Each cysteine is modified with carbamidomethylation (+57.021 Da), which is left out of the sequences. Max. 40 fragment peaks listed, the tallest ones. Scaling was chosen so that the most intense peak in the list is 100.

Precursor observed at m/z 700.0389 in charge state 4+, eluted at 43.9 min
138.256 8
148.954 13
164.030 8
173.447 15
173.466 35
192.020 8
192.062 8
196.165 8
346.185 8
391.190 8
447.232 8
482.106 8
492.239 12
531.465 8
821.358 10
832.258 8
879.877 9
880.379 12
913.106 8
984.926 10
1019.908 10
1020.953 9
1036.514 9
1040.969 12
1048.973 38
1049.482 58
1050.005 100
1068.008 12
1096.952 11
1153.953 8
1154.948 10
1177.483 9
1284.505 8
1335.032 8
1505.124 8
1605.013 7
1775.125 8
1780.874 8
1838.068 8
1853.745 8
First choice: GRCTDVDECSSGTPCGLHGQCTNTK [0.90]
Modifications: only the fixed ones; Calculated mass: 2796.1320 Da; Backbone bonds with an ion: 6 of 24; Protein match: Latent-transforming growth factor beta-binding protein 4 (Ltbp4, Q8K4G1); Taxon: Mus musculus; Order taken from the database: G1-C3, D5-D7, E8-S11, G12-C21, N23-K25
Labelled peaks:
346.185  z3
447.232  z4
1153.953  z21²⁺
391.190  c3
492.239  c4
821.358  c7
1284.505  c11

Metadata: organism=Mus musculus. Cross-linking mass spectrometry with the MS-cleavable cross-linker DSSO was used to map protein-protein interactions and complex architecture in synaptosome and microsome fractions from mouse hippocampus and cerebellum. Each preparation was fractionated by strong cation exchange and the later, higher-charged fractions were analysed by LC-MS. Sample details: run type: fraction series; strain: C57BL/6; material: hippocampus; extract: synaptosome fraction; treatment: DSSO cross-linking; fraction: SCX fraction 18. The protease used was trypsin. Measured on LTQ Orbitrap Elite (ETD).